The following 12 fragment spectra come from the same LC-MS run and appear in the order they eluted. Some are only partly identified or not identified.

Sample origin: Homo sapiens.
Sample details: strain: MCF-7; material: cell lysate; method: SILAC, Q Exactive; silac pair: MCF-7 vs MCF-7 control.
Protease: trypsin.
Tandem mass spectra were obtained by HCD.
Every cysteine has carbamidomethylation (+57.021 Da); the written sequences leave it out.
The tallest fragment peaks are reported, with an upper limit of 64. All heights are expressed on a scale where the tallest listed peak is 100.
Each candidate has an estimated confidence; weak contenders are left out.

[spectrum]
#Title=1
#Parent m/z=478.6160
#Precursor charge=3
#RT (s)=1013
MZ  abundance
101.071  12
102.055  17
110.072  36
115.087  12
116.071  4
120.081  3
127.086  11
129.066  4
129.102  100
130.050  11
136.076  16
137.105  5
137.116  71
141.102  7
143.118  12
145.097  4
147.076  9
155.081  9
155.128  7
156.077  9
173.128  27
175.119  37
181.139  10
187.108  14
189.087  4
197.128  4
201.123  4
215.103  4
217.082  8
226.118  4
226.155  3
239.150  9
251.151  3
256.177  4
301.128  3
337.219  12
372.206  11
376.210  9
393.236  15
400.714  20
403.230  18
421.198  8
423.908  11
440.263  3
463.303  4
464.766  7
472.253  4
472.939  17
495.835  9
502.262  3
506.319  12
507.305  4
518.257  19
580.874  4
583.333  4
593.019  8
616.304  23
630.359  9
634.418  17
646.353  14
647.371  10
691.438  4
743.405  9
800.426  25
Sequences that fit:
#1 VRHIKGPKDVER | 0.99
Molecular formula: C62H108N22O17
Error: -0.1 ppm
Bond coverage: 9 of 11
Organism: Homo sapiens
Measured neutral mass: 1432.826 Da
Peak identities: [(175.119, "y1"), (110.072, "Imm-H"), (800.426, "y7"), (400.714, "y7++"), (518.257, "y4"), (403.230, "y3"), (634.418, "b5"), (472.939, "precursor-NH3+++"), (102.055, "Imm-E"), (393.236, "b3"), (646.353, "y5"), (506.319, "b4"), (337.219, "b6-H2O++"), (372.206, "y6++"), (630.359, "b11++"), (743.405, "y6"), (239.150, "b2-NH3"), (376.210, "b3-NH3"), (464.766, "y8++"), (256.177, "b2"), (507.305, "b9-H2O++"), (691.438, "b6"), (120.081, "b2-NH3++")]

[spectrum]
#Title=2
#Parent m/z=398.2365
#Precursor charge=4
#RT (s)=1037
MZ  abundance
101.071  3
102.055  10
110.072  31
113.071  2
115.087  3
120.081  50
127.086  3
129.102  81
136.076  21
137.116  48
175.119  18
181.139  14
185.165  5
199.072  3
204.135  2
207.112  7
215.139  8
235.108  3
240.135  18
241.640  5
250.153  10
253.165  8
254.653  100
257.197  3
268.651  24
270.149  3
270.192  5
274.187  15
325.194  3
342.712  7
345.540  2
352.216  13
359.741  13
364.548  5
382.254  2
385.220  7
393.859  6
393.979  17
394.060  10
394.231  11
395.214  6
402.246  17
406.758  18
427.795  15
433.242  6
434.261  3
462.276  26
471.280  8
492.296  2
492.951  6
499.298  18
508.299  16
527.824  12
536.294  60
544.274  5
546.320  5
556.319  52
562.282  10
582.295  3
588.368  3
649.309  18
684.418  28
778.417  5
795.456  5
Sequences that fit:
#1 IREHLEKKGPQVR | 0.99
Molecular formula: C69H120N24O19
Error: +0.5 ppm
Bond coverage: 11 of 12
Organism: Homo sapiens
Measured neutral mass: 1588.917 Da
Peak identities: [(536.294, "b4"), (556.319, "y5"), (110.072, "Imm-H"), (684.418, "y6"), (462.276, "y8-H2O++"), (268.651, "b4++"), (406.758, "y7++"), (175.119, "y1"), (499.298, "y4"), (393.979, "precursor-NH3++++"), (402.246, "y3"), (508.299, "a4"), (274.187, "y2"), (352.216, "y9+++"), (527.824, "y9++"), (394.231, "precursor-NH3++++ isotope"), (250.153, "y4++"), (102.055, "Imm-E"), (253.165, "b2-NH3"), (471.280, "y8++"), (385.220, "y3-NH3"), (342.712, "y6++"), (492.951, "y12+++"), (778.417, "b6"), (241.640, "y4-NH3++"), (546.320, "b9++"), (364.548, "b9+++"), (270.192, "b2"), (101.071, "Imm-Q"), (325.194, "b5++"), (257.197, "int KK"), (127.086, "b2-NH3++"), (270.149, "y5-NH3++"), (345.540, "b8+++")]

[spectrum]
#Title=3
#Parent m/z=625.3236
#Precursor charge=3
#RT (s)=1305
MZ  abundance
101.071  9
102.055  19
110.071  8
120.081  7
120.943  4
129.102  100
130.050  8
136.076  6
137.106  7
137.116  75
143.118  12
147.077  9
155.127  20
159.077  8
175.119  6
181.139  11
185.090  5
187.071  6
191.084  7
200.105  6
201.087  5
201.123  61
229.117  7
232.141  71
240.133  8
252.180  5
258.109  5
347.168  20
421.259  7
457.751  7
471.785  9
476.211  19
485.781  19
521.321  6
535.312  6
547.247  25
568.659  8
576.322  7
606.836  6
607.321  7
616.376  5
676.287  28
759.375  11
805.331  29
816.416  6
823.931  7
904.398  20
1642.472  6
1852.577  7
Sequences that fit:
#1 DLKEKKEVVEEAEN[+0.9840]GR | 0.99
Molecular formula: C78H132N22O31
Error: +3.2 ppm
Bond coverage: 10 of 15
Organism: Homo sapiens
Measured neutral mass: 1872.949 Da
Peak identities: [(232.141, "y2"), (201.123, "a2"), (805.331, "y7"), (676.287, "y6"), (547.247, "y5"), (347.168, "y3"), (904.398, "y8"), (102.055, "Imm-E"), (485.781, "b8++"), (476.211, "y4"), (759.375, "y13++"), (229.117, "b2"), (175.119, "y1"), (535.312, "b9++"), (201.087, "int EA")]

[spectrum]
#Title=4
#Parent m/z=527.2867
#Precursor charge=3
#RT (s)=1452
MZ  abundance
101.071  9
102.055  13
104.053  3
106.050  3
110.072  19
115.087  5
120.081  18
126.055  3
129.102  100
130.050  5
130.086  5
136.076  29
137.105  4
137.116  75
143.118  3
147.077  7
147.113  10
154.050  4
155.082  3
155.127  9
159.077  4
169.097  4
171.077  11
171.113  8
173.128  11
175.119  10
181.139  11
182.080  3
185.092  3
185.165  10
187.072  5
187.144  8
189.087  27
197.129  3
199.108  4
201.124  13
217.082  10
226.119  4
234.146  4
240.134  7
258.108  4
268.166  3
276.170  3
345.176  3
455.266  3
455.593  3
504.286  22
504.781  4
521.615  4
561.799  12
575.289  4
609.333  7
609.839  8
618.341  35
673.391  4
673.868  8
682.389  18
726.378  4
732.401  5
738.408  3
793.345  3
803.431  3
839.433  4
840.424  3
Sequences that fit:
#1 SEKLDFKDRVQSK | 0.99
Molecular formula: C68H114N20O23
Error: +1.1 ppm
Bond coverage: 7 of 12
Organism: Homo sapiens
Measured neutral mass: 1578.838 Da
Peak identities: [(129.102, "y1-H2O"), (618.341, "y10++"), (189.087, "a2"), (504.286, "y8++"), (120.081, "Imm-F"), (682.389, "y11++"), (102.055, "Imm-E"), (561.799, "y9++"), (217.082, "b2"), (147.113, "y1"), (101.071, "Imm-Q"), (609.839, "y10-H2O++ isotope"), (609.333, "y10-H2O++"), (130.086, "y1-NH3"), (732.401, "y6"), (521.615, "precursor-NH3+++"), (234.146, "y2"), (345.176, "b3")]

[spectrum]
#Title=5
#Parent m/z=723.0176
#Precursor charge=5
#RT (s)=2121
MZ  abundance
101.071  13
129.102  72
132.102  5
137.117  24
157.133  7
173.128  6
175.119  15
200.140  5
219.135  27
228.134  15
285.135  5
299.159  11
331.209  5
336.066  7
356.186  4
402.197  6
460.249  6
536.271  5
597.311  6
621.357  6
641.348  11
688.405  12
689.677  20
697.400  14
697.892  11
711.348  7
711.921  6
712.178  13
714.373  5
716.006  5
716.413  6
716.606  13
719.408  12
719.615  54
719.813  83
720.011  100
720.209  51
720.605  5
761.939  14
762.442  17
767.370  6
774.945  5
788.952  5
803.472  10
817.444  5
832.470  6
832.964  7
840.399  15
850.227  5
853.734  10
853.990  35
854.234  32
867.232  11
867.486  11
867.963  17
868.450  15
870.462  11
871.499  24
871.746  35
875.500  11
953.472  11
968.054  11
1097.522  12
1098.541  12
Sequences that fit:
#1 KASDVHEVRKVLGEKGKNIKIISKIENHEGVR | 0.99
Molecular formula: C157H272N50O47
Error: +2.4 ppm
Bond coverage: 18 of 31
Organism: Homo sapiens
Measured neutral mass: 3610.052 Da
Peak identities: [(720.011, "precursor-NH3^5 2nd isotope"), (719.813, "precursor-NH3^5 isotope"), (719.615, "precursor-NH3^5"), (720.209, "precursor-NH3^5 3rd isotope"), (762.442, "y13++ isotope"), (840.399, "y7"), (175.119, "y1"), (697.400, "y31^5"), (761.939, "y13++"), (688.405, "y18+++"), (719.408, "precursor-H2O^5"), (299.159, "y5++"), (953.472, "y8"), (641.348, "y11++"), (867.486, "b16++"), (968.054, "y17++"), (697.892, "y12++"), (875.500, "y15++"), (711.348, "y6"), (621.357, "b17+++"), (460.249, "y4"), (402.197, "b4"), (597.311, "y5"), (767.370, "b7"), (331.209, "y3"), (200.140, "b2"), (356.186, "y6++")]

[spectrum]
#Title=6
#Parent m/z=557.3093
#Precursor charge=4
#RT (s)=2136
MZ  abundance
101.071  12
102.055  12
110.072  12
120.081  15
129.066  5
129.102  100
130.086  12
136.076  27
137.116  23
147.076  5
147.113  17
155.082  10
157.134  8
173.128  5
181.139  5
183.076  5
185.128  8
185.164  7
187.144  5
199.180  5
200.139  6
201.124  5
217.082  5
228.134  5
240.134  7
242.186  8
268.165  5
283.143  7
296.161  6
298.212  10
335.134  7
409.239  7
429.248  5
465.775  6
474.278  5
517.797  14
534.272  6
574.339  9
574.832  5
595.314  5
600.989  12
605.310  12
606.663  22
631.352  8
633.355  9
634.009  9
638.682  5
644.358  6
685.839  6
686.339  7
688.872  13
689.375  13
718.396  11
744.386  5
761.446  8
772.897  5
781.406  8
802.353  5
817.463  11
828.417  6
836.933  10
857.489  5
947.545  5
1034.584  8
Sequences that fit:
#1 [-17.0265]-QALLKQGQDNLSSVKETQKK | 0.99
Molecular formula: C95H164N28O33
Error: +2.9 ppm
Bond coverage: 12 of 19
Organism: Homo sapiens
Measured neutral mass: 2225.208 Da
Peak identities: [(129.102, "y1-H2O"), (606.663, "y16+++"), (147.113, "y1"), (517.797, "y9++"), (689.375, "y12++ isotope"), (688.872, "y12++"), (130.086, "y1-NH3"), (101.071, "Imm-Q"), (102.055, "Imm-E"), (298.212, "int ALL"), (836.933, "y15-NH3++"), (155.082, "a2"), (633.355, "y5"), (574.339, "y10++"), (1034.584, "y9"), (631.352, "y11++"), (781.406, "y14++"), (761.446, "y6"), (409.239, "b4"), (644.358, "y17+++"), (296.161, "b3"), (465.775, "y8-NH3++"), (268.165, "a3"), (772.897, "y14-NH3++"), (947.545, "y8"), (744.386, "y13-NH3++"), (474.278, "y8++"), (183.076, "b2")]

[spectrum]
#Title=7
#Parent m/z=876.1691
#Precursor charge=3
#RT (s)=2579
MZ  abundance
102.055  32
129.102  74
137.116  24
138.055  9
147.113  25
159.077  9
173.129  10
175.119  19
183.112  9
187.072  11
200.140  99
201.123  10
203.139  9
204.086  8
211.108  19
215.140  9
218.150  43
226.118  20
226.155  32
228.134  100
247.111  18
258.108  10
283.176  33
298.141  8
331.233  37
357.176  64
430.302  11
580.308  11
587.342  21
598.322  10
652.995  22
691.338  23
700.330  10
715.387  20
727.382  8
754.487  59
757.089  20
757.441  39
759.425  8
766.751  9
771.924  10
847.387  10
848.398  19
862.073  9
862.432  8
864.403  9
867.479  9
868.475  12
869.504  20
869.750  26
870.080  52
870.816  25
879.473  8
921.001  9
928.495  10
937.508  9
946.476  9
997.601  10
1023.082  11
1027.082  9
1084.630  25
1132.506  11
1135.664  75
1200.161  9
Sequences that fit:
#1 NLEPKYKELGEKLSKDPNIVIAK | 0.99
Molecular formula: C119H200N30O36
Error: +4.3 ppm
Bond coverage: 12 of 22
Organism: Homo sapiens
Measured neutral mass: 2625.485 Da
Peak identities: [(228.134, "b2"), (200.140, "a2"), (1135.664, "y20++"), (129.102, "y1-H2O"), (357.176, "b3"), (754.487, "y7"), (218.150, "y2"), (757.441, "y20+++"), (331.233, "y3"), (102.055, "Imm-E"), (226.155, "int PK"), (147.113, "y1"), (1084.630, "y10"), (715.387, "b12++"), (869.504, "y8"), (211.108, "b2-NH3"), (430.302, "y4"), (1023.082, "y18++"), (187.072, "int GE"), (997.601, "y9"), (771.924, "b13++"), (201.123, "y2-NH3"), (928.495, "b16-NH3++"), (1200.161, "y21++"), (159.077, "int GE-CO"), (727.382, "b6-H2O")]

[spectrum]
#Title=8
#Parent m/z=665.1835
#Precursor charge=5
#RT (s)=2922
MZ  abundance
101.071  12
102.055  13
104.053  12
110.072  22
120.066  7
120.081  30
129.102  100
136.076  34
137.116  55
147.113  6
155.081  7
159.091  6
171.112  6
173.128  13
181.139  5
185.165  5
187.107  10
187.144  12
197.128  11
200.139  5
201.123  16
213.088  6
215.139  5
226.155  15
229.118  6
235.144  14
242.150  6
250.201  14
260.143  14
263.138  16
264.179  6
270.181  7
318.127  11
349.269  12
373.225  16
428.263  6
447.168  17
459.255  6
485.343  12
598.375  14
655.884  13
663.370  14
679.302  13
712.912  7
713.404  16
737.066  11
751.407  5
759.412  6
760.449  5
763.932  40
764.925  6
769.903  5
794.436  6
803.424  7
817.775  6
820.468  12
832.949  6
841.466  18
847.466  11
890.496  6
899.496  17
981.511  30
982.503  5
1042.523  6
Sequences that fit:
#1 MKLPGRENKTAVVVGTITDDVRVQEVPKLK selected as M+1 | 0.90
Molecular formula: C145H254N42O44S
Bond coverage: 13 of 29
Organism: Homo sapiens
Measured neutral mass: 3320.881 Da (M+1 peak)
Peak identities: [(129.102, "y1-H2O"), (763.932, "y13++"), (841.466, "b16++"), (899.496, "y16++"), (373.225, "b3"), (713.404, "y12++"), (598.375, "y10++"), (260.143, "b2"), (663.370, "b12++"), (655.884, "y11++"), (102.055, "Imm-E"), (101.071, "Imm-Q"), (820.468, "y14++"), (104.053, "Imm-M"), (485.343, "y4"), (712.912, "b13++"), (270.181, "int AVV"), (794.436, "b22+++"), (832.949, "b16-NH3++"), (890.496, "y16-H2O++"), (147.113, "y1")]

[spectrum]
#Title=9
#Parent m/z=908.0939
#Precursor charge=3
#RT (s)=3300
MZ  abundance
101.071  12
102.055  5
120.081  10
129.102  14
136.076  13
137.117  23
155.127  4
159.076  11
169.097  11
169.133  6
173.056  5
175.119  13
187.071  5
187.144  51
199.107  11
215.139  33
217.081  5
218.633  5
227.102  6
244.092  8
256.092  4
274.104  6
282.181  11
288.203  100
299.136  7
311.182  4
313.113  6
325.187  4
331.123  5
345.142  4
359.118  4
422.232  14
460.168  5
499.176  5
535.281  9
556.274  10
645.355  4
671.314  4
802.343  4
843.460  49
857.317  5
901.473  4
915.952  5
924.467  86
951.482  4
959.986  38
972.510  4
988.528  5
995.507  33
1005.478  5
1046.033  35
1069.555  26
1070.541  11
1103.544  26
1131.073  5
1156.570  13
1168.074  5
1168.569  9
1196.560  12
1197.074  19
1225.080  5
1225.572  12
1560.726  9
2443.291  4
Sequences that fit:
#1 GDTGGEDTAAPGRFSFSPEPTLEDIR | 0.99
Molecular formula: C116H176N32O44
Error: +3.0 ppm
Bond coverage: 16 of 25
Organism: Homo sapiens
Measured neutral mass: 2721.260 Da
Peak identities: [(288.203, "y2"), (924.467, "y16++"), (187.144, "int TL-CO"), (843.460, "y7"), (959.986, "y17++"), (1046.033, "y19++"), (215.139, "int TL"), (995.507, "y18++"), (1103.544, "y20++"), (1069.555, "y9"), (422.232, "y7++"), (175.119, "y1"), (1156.570, "y10"), (1225.572, "y23++ isotope"), (1196.560, "y22++"), (169.097, "int AP"), (159.076, "int TG"), (199.107, "int PT"), (120.081, "Imm-F"), (535.281, "y9++"), (1168.569, "y21++ isotope"), (244.092, "int GGE"), (227.102, "int PE"), (313.113, "b4-H2O"), (274.104, "b3"), (1168.074, "y21++"), (187.071, "int GE"), (499.176, "b6-H2O"), (857.317, "b10-H2O"), (102.055, "Imm-E"), (173.056, "b2"), (1225.080, "y23++"), (331.123, "b4"), (217.081, "int DT"), (915.952, "y16-NH3++"), (256.092, "b3-H2O"), (951.482, "y17-NH3++"), (645.355, "y5"), (345.142, "int TGGE"), (359.118, "int GGED"), (311.182, "int PGR"), (972.510, "y8")]

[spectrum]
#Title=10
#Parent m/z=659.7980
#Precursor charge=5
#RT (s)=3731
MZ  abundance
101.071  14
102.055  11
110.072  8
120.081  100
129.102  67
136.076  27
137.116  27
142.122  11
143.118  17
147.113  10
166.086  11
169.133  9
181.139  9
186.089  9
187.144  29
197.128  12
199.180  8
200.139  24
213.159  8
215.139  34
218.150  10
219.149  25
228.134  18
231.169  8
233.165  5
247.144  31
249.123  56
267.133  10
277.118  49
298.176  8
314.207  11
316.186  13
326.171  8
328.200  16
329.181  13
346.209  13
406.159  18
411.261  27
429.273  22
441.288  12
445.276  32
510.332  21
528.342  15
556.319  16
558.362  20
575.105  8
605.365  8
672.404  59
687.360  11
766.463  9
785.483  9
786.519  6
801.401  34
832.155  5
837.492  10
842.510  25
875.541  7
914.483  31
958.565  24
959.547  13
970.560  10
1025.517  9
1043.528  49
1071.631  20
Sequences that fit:
#1 LTEAKPVDKVKLIKEIKNYIQGINLVQAK selected as M+1 | 0.85
#2 LTEAKPVDKVKLIKEIKN[+0.9840]YIQGINLVQAK | 0.05
Molecular formula: C151H261N39O42
Bond coverage: 11 of 28
Organism: Homo sapiens
Measured neutral mass: 3293.954 Da (M+1 peak)
Peak identities (top candidate): [(129.102, "y1-H2O"), (672.404, "y6"), (215.139, "b2"), (445.276, "y4"), (187.144, "a2"), (136.076, "Imm-Y"), (842.510, "y8"), (200.139, "y2-H2O"), (558.362, "y5"), (328.200, "y3-H2O"), (101.071, "Imm-Q"), (316.186, "a3"), (346.209, "y3"), (329.181, "y3-NH3"), (197.128, "b2-H2O"), (102.055, "Imm-E"), (970.560, "y9"), (147.113, "y1"), (218.150, "y2"), (785.483, "y7"), (326.171, "b3-H2O"), (605.365, "b11++")]

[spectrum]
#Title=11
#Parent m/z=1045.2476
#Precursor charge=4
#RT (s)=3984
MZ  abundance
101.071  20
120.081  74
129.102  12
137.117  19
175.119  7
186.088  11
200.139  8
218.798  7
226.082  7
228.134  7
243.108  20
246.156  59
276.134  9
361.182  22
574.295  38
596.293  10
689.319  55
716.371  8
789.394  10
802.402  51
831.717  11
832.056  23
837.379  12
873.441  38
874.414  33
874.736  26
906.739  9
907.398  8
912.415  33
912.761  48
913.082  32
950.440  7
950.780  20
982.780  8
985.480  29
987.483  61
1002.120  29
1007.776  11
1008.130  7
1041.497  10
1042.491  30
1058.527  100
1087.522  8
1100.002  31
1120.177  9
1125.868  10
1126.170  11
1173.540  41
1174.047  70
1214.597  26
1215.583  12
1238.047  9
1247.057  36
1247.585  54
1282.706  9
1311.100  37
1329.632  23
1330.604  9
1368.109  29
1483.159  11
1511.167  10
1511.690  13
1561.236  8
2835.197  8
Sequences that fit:
#1 VTSHQNRVGPDTERIYDDDFFQNLDGVANALDNVDAR selected as M+1 | 0.90
Molecular formula: C177H270N54O64
Bond coverage: 19 of 36
Organism: Homo sapiens
Measured neutral mass: 4176.961 Da (M+1 peak)
Peak identities: [(1058.527, "y10"), (120.081, "Imm-F"), (1174.047, "b20++ isotope"), (987.483, "y9"), (246.156, "y2"), (689.319, "y6"), (802.402, "y7"), (1173.540, "b20++"), (873.441, "y8"), (574.295, "y5"), (1311.100, "b22++"), (1247.057, "b21++"), (874.414, "b22+++"), (912.415, "b23+++"), (1100.002, "b19++"), (1042.491, "b18++"), (1368.109, "b23++"), (1214.597, "y12"), (832.056, "b21+++ isotope"), (1329.632, "y13"), (361.182, "y3"), (101.071, "Imm-Q"), (243.108, "int QN"), (831.717, "b21+++"), (186.088, "int AN"), (596.293, "b11++"), (1125.868, "b30+++"), (1041.497, "y10-NH3"), (789.394, "b14++"), (276.134, "int FQ"), (1238.047, "b21-H2O++"), (200.139, "int NL-CO"), (228.134, "int NL"), (175.119, "y1")]

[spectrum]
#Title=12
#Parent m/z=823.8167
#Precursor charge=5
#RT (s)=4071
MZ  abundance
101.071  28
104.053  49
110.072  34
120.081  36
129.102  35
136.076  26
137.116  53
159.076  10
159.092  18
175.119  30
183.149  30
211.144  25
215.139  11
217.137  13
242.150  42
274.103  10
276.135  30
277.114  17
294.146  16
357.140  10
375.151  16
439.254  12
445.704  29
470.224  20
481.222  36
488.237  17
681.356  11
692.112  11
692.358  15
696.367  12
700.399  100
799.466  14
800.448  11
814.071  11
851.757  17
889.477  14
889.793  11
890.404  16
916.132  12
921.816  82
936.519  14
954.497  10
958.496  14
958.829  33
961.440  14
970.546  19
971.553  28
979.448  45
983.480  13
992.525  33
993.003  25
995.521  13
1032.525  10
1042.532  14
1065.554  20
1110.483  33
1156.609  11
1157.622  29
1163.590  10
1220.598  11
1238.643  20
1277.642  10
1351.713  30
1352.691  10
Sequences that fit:
#1 DSFKAGGSASAMLQPLLDNQVGFKN[+0.9840]MQNVEHVPLSLDR | 0.40
#2 DSFKAGGSASAMLQPLLDNQVGFKNMQN[+0.9840]VEHVPLSLDR | 0.30
#3 DSFKAGGSASAMLQPLLDNQVGFKNMQ[+0.9840]NVEHVPLSLDR | 0.20
Organism: Homo sapiens
Measured neutral mass: 4114.047 Da
Peak identities (top candidate): [(700.399, "y6"), (104.053, "Imm-M"), (979.448, "b11"), (120.081, "Imm-F"), (481.222, "b11-H2O++"), (110.072, "Imm-H"), (1110.483, "b12"), (175.119, "y1"), (445.704, "b10-H2O++"), (101.071, "Imm-Q"), (993.003, "y17++"), (1065.554, "y9"), (890.404, "b10-H2O"), (936.519, "y8"), (1042.532, "y18++"), (799.466, "y7"), (961.440, "b11-H2O"), (439.254, "int PLLD"), (889.793, "y23+++"), (681.356, "int PLLDNQ"), (1163.590, "y20++"), (1277.642, "y22++")]